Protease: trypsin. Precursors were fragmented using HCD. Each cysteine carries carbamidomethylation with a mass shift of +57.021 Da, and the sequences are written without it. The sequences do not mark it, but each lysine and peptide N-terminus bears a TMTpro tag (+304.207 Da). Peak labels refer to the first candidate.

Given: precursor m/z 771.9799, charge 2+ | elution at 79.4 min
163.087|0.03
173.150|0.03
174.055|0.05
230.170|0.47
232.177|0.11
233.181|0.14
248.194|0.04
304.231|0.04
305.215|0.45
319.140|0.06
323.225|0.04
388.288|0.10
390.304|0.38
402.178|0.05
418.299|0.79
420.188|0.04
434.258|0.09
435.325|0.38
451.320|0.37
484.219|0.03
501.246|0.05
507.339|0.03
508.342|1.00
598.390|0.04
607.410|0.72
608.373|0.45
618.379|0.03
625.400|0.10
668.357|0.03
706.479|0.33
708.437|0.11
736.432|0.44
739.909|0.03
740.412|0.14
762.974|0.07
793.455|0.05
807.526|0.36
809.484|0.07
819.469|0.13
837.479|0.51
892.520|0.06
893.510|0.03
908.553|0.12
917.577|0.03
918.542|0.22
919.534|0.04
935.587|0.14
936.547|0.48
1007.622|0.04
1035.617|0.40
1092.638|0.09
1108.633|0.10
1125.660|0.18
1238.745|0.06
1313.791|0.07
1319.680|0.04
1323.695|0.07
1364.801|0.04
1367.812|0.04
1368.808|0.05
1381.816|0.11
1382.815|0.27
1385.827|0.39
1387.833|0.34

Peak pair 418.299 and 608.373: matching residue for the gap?
Observed 190.074, residue mass 190.074, matched to tryptophan (W) with oxidation to kynurenine.

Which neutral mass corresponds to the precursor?
1541.945 Da, found by subtracting 1.00728 from the m/z and multiplying the difference by 2.

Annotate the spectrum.
451.320 → y1
508.342 → y2
607.410 → y3
706.479 → y4
807.526 → y5
935.587 → y6
1125.660 → y7
418.299 → b1
608.373 → b2
736.432 → b3
837.479 → b4
936.547 → b5
1035.617 → b6
1092.638 → b7
917.577 → y6-H2O
1108.633 → y7-NH3
819.469 → b4-H2O
918.542 → b5-H2O
390.304 → a1
708.437 → a3
809.484 → a4
908.553 → a5
1007.622 → a6
762.974 → precursor-H2O 2+
319.140 → internal W[Trp->Kynurenin]Q
402.178 → internal W[Trp->Kynurenin]QT-H2O
420.188 → internal W[Trp->Kynurenin]QT
305.215 → intact tag

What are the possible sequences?
* LW[Trp->Kynurenin]QTVVGK (0.90)

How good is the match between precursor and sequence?
Calc. m/z 771.9786, error +1.7 ppm.